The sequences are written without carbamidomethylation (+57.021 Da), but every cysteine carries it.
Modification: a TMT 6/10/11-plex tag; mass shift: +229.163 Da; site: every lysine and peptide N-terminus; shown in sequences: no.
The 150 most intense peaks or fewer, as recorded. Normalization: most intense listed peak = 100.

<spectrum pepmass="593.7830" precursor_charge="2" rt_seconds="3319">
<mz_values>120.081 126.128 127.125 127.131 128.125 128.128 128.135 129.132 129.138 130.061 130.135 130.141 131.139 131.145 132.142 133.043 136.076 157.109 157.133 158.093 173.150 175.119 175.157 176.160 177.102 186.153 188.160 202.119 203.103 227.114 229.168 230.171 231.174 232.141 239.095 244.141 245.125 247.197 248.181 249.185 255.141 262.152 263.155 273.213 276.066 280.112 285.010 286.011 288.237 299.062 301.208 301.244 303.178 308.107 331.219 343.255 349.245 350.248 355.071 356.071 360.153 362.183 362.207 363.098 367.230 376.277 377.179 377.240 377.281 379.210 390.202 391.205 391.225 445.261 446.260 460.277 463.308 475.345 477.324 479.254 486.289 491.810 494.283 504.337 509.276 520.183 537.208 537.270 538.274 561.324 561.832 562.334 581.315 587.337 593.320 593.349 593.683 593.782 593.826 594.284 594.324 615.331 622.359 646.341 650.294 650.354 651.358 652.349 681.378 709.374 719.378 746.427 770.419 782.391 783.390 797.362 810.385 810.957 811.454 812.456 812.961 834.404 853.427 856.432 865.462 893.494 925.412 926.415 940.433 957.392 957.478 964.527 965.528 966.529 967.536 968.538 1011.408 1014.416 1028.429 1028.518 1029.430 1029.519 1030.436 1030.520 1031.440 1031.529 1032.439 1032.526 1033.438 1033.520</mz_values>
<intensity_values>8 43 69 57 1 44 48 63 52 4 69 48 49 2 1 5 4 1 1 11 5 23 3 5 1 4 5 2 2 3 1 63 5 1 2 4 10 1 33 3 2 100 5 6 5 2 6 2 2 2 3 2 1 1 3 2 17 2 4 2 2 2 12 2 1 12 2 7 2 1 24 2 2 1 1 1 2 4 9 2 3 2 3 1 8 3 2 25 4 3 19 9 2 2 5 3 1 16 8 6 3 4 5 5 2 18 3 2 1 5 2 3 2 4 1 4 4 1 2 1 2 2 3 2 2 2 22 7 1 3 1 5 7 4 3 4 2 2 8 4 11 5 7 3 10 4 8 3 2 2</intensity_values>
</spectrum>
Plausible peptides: {"CFICDSR": "50%", "CFLCDSR": "50%"}
Mass alone cannot separate the I and L versions.
Measured neutral mass: 1185.551 Da
Fragment matches for the first candidate:
y1+: 175.119
y2+: 262.152
y3+: 377.179
y4+: 537.208
y5+: 650.294
y6+: 797.362
b1+: 390.202
b2+: 537.270
b3+: 650.354
b4+: 810.385
b5+: 925.412
y1-H2O+: 157.109
y1-NH3+: 158.093
y2-H2O+: 244.141
y2-NH3+: 245.125
y3-NH3+: 360.153
y4-NH3+: 520.183
a1+: 362.207
a2+: 509.276
a3+: 622.359
a4+: 782.391
prec++: 593.782
CD internal: 276.066
CDS internal: 363.098
imm F: 120.081
imm C(cam): 133.043
intact tag: 230.171
reporter ion: 126.128
reporter ion: 127.125
reporter ion: 127.131
reporter ion: 128.125
reporter ion: 128.128
reporter ion: 128.135
reporter ion: 129.132
reporter ion: 129.138
reporter ion: 130.135
reporter ion: 130.141
reporter ion: 131.139
reporter ion: 131.145
reporter ion isotope: 132.142
intact tag isotope: 231.174
y2+ isotope: 263.155
b1+ isotope: 391.205
b2+ isotope: 538.274
prec++ isotope: 594.284
b3+ isotope: 651.358
a4+ isotope: 783.390
b5+ isotope: 926.415

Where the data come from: Material from Mus musculus was analysed. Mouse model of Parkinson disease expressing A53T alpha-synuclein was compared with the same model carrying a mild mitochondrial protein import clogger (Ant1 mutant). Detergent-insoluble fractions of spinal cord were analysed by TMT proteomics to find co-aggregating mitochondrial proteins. Sample conditions: material: spinal cord, Triton X-100 insoluble fraction; extract: 0.5% Triton X-100 insoluble fraction. The protease here was trypsin. The instrument was Orbitrap Fusion Lumos.